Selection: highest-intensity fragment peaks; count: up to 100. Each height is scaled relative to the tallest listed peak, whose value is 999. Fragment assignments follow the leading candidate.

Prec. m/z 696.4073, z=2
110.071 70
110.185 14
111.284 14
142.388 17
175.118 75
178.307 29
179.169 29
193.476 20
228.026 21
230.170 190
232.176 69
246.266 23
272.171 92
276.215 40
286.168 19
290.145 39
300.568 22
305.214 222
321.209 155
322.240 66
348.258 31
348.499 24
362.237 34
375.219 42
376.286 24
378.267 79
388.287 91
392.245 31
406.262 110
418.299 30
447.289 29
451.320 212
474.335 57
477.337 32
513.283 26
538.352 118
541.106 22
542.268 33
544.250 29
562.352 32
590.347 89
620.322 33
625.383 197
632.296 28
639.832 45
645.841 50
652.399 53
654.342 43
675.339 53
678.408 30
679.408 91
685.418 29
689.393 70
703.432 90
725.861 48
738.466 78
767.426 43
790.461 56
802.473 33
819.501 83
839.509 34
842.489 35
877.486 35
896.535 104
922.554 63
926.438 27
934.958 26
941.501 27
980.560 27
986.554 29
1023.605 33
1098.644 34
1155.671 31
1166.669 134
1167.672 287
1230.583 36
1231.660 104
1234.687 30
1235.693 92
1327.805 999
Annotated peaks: 451.32: y1 +K[TMTpro]; 538.35: y2 +S; 625.38: y3 +S; 738.47: y4 +I; 839.51: y5 +T; 986.55: y6 +M[Oxidation]; 406.26: b1 +[TMTpro]-T; 654.34: b3 +M[Oxidation]T; 767.43: b4 +I; 941.50: b6 +SS; 922.55: y6-CH4SO; 590.35: b3-CH4SO; 703.43: b4-CH4SO; 790.46: b5-CH4SO; 378.27: a1; 305.21: tag ion
Peptide: [TMTpro]-TM[Oxidation]TISSK[TMTpro] [99%]
Modifications: a TMTpro tag on the N-terminus, oxidation on M2 and a TMTpro tag on K7
Formula: C47[13C]14H108N10[15N]4O19S
Theoretical neutral mass: 1390.7987 Da
Mass error: +1.0 ppm
Cleavages seen: 6 of 6
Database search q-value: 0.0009
Residues the ladder does not order: none

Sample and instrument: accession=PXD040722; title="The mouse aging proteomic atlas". The specimen is from Mus musculus. Sample details: strain: C57BL/6J; genotype: wild type; mixed in run: ages 6, 15, 24 and 30 months. The enzyme used for digestion was trypsin. These spectra were measured on Orbitrap Fusion Lumos.